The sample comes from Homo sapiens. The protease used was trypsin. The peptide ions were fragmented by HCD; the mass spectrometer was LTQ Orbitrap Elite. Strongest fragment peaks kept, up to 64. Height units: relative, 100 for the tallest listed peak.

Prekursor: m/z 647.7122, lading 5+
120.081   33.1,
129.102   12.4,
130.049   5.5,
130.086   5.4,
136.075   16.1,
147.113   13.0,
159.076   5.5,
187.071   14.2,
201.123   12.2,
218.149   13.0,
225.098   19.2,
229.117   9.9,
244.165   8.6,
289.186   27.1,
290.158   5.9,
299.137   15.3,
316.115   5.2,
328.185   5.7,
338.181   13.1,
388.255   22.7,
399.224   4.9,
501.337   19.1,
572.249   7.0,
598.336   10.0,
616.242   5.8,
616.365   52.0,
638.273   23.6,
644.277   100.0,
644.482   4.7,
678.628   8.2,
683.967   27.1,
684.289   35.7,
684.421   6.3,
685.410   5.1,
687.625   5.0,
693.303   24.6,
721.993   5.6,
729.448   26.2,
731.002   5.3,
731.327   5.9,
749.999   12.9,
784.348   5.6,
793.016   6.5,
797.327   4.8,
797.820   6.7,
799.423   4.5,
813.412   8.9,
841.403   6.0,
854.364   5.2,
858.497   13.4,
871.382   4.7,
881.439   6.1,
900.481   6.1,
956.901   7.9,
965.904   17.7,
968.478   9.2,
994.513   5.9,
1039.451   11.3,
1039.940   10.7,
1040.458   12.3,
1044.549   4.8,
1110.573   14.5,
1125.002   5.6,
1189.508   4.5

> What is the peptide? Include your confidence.
HSIPVFC[Carbamidomethyl]HSSFYHDTDFLGEELDIVAAK (very high, 99%)

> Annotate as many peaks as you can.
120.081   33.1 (F immonium),
129.102   12.4 (y1-H2O),
130.049   5.5 (none),
130.086   5.4 (y1-NH3),
136.075   16.1 (Y immonium),
147.113   13.0 (y1),
159.076   5.5 (internal-GE-CO),
187.071   14.2 (internal-GE),
201.123   12.2 (y2-NH3),
218.149   13.0 (y2),
225.098   19.2 (b2),
229.117   9.9 (internal-LD),
244.165   8.6 (none),
289.186   27.1 (y3),
290.158   5.9 (none),
299.137   15.3 (none),
316.115   5.2 (internal-GEE),
328.185   5.7 (internal-DIV),
338.181   13.1 (b3),
388.255   22.7 (y4),
399.224   4.9 (internal-DIVA),
501.337   19.1 (y5),
572.249   7.0 (b14(3+)),
598.336   10.0 (none),
616.242   5.8 (none),
616.365   52.0 (y6),
638.273   23.6 (none),
644.277   100.0 (b16(3+)),
644.482   4.7 (none),
678.628   8.2 (none),
683.967   27.1 (none),
684.289   35.7 (none),
684.421   6.3 (none),
685.410   5.1 (none),
687.625   5.0 (none),
693.303   24.6 (b17(3+)),
721.993   5.6 (none),
729.448   26.2 (y7),
731.002   5.3 (b18(3+)),
731.327   5.9 (none),
749.999   12.9 (b19(3+)),
784.348   5.6 (none),
793.016   6.5 (b20(3+)),
797.327   4.8 (none),
797.820   6.7 (none),
799.423   4.5 (none),
813.412   8.9 (none),
841.403   6.0 (b7),
854.364   5.2 (none),
858.497   13.4 (y8),
871.382   4.7 (none),
881.439   6.1 (none),
900.481   6.1 (none),
956.901   7.9 (b16-H2O(2+)),
965.904   17.7 (b16(2+)),
968.478   9.2 (y17(2+)),
994.513   5.9 (none),
1039.451   11.3 (b17(2+)),
1039.940   10.7 (none),
1040.458   12.3 (none),
1044.549   4.8 (y10),
1110.573   14.5 (none),
1125.002   5.6 (none),
1189.508   4.5 (none)

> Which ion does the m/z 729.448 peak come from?
m/z 729.448 is due to y7, that is, the last 7 residues (LDIVAAK), charge 1+.

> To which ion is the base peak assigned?
Peak at m/z 644.277, assigned b16(3+): the first 16 residues (HSIPVFCHSSFYHDTD), charge 3+.